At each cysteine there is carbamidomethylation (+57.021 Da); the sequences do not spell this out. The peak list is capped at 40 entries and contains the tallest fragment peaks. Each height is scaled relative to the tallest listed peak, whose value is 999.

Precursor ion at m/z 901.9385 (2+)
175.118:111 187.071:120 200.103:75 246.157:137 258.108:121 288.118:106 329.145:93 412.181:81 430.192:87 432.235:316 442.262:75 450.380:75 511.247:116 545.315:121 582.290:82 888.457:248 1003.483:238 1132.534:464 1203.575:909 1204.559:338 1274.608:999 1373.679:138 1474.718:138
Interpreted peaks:
ion	m/z
y1 +R	175.118
y2 +A	246.157
y3 +W	432.235
y4 +I	545.315
y7 +NQT	888.457
y8 +D	1003.483
y9 +E	1132.534
y10 +A	1203.575
y11 +A	1274.608
y12 +V	1373.679
y13 +T	1474.718
b3 +AAG	200.103
b4 +E	329.145
b5 +T	430.192
b5-H2O	412.181
b6-H2O	511.247
b7-H2O	582.290
internal GE	187.071
internal AGE	258.108
internal GET	288.118
Proposed peptide: AAGETVAAEDNQTIWAR
Certainty: 99%
PTMs: none; Elemental formula: C76H119N23O28; Calculated monoisotopic mass: 1801.8595 Da; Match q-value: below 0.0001; Protein's organism: Amycolatopsis mediterranei; Neutral mass: 1801.862 Da; Order taken from the database: A1-G3, N11-T13

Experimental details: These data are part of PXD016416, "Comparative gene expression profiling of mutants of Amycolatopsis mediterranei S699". Sample origin: Amycolatopsis mediterranei S699. Digestion protease: trypsin. MS/MS acquired on Q Exactive.